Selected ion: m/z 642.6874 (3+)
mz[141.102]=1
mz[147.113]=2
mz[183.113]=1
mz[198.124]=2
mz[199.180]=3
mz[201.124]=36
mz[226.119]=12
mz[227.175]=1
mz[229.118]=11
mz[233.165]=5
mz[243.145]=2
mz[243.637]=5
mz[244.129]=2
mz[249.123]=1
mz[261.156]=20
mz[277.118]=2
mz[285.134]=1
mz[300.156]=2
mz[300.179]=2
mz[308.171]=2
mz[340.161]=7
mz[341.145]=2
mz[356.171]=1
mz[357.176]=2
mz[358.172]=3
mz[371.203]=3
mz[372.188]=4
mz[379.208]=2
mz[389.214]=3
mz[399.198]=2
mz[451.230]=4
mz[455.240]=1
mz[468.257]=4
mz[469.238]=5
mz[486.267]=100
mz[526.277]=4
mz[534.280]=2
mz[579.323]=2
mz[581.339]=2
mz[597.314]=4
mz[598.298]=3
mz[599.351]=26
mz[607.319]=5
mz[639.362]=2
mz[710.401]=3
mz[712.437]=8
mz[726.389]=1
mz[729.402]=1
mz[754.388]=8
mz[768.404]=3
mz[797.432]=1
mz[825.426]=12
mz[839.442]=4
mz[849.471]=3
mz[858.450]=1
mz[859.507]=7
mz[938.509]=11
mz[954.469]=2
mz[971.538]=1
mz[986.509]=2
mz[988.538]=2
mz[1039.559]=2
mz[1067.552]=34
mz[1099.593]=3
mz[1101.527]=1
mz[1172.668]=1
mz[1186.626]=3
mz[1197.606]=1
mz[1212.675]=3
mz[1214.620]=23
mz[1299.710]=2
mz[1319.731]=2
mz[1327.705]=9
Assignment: DLAGIHFALEFLIPQNK, 99%
PTMs: none; Formula: C91H140N22O24; Matched intensity: 87%; Bond coverage: 14 of 16; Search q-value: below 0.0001; Protein match: Glutamate synthase [NADPH] small chain (gltD, Q0K673); Protein positions: 263-279; Organism: Cupriavidus necator; Residues whose order the peaks leave open: D1-L2, I5-H6
Peak annotations: {"y1": 147.113, "int(PQ-CO)": 198.124, "int(LI-CO)": 199.180, "a2": 201.124, "int(PQ)": 226.119, "int(LI)": 227.175, "b2": 229.118, "y2-H2O": 243.145, "y4++": 243.637, "y2-NH3": 244.129, "int(EF-CO)": 249.123, "y2": 261.156, "int(EF)": 277.118, "int(HF)": 285.134, "b3": 300.156, "y5++": 300.179, "int(GIH)": 308.171, "int(PQN)": 340.161, "int(HFA)": 356.171, "b4": 357.176, "y3-H2O": 371.203, "y3-NH3": 372.188, "int(AGIH)": 379.208, "y3": 389.214, "int(GIHF)": 455.240, "y4-H2O": 468.257, "y4-NH3": 469.238, "y4": 486.267, "b10++": 534.280, "a6": 579.323, "y5": 599.351, "b6": 607.319, "y6": 712.437, "a7": 726.389, "b7": 754.388, "a8": 797.432, "b8": 825.426, "y15++": 849.471, "y7": 859.507, "b9": 938.509, "y8": 988.538, "a10": 1039.559, "b10": 1067.552, "y10": 1172.668, "a11": 1186.626, "b11": 1214.620, "a12": 1299.710, "y11": 1319.731, "b12": 1327.705}

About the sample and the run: The sample derives from Cupriavidus necator H16. Sample details: strain: H16 (DSM 428); genome: GCA_000009285.2; material: whole cells; setting: chemostat steady state; medium: minimal medium, ammonium limitation (fructose carbon source); dilution rate: 0.20 per hour. Enzymatic digestion was performed using trypsin. Fragmentation by HCD; spectra measured on Q Exactive HF.